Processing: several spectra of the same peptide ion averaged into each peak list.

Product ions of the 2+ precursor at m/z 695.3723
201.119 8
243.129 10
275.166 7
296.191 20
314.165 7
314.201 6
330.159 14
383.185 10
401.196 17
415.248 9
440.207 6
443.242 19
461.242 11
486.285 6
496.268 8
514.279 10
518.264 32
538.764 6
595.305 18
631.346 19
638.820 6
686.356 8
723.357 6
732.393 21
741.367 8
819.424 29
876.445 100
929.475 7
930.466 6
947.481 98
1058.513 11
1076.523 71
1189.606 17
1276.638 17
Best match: ISIEAGSTLGWQK
Confidence: 0.99
Mods: none
Molecular formula: C62H100N16O20
Theoretical neutral mass: 1388.7300 Da
Cleavages seen: 11 of 12
From protein: Transketolase, chloroplastic (Q7SIC9)
Organism: Zea mays
Residues whose order the peaks leave open: Q12-K13
Peak annotations:
  201.12 b2+
  243.13 internal IE
  275.17 y2+
  296.19 b3-H2O+
  314.17 internal IEA
  314.20 b3+
  330.16 internal SIE
  401.20 internal SIEA
  415.25 a4+
  443.24 b4+
  461.24 y3+
  486.29 a5+
  496.27 b5-H2O+
  514.28 b5+
  518.26 y4+
  538.76 y10++
  595.31 y11++
  631.35 y5+
  638.82 y12++
  686.36 prec-H2O++
  732.39 y6+
  741.37 b8-H2O+
  819.42 y7+
  876.45 y8+
  929.48 b10+
  930.47 b10+ iso1
  947.48 y9+
  1058.51 y10-H2O+
  1076.52 y10+
  1189.61 y11+
  1276.64 y12+

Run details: organism=Zea mays. MS2 fragmentation method: CID.